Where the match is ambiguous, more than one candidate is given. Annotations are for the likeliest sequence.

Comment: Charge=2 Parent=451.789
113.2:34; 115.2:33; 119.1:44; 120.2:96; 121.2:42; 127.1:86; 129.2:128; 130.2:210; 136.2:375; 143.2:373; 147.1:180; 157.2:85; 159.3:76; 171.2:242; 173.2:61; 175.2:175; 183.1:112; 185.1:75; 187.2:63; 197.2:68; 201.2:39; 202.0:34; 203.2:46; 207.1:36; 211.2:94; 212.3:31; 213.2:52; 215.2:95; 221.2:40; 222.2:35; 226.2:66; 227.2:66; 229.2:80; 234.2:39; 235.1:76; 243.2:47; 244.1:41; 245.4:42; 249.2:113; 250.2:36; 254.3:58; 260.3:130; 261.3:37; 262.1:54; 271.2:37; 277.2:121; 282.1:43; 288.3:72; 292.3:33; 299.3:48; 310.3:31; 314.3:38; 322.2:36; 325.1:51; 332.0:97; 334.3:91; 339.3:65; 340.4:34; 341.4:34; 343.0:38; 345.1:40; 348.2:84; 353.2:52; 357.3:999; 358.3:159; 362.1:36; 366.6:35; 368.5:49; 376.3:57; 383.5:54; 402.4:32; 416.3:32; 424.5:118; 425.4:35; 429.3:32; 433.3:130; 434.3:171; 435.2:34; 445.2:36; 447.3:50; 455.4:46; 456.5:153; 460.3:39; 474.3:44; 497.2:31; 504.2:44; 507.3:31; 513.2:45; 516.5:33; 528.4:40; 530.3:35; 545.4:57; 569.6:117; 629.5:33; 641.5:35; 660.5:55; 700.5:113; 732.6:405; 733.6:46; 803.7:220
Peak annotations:
| m/z | ion |
|---|---|
| 147.1 | y1 |
| 260.3 | y2 |
| 357.3 | y3 |
| 456.5 | y4 |
| 569.6 | y5 |
| 732.6 | y6 |
| 803.7 | y7 |
| 171.2 | b2 |
| 334.3 | b3 |
| 447.3 | b4 |
| 129.2 | y1-18 |
| 130.2 | y1-17 |
| 528.4 | b5-18 |
| 143.2 | a2 |
| 136.2 | immonium Y |
| 358.3 | y3+i |
| 733.6 | y6+i |
Proposed sequence: VAYLVPLK
Match confidence: 99%
Runners-up: -
Mods: none | Intensity explained: 45% | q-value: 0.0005 | Measured neutral mass: 901.563 Da | Order taken from the database: none

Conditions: Digestion: trypsin. Fragmentation | HCD. MS2 resolution: low (0.5 m/z tolerance).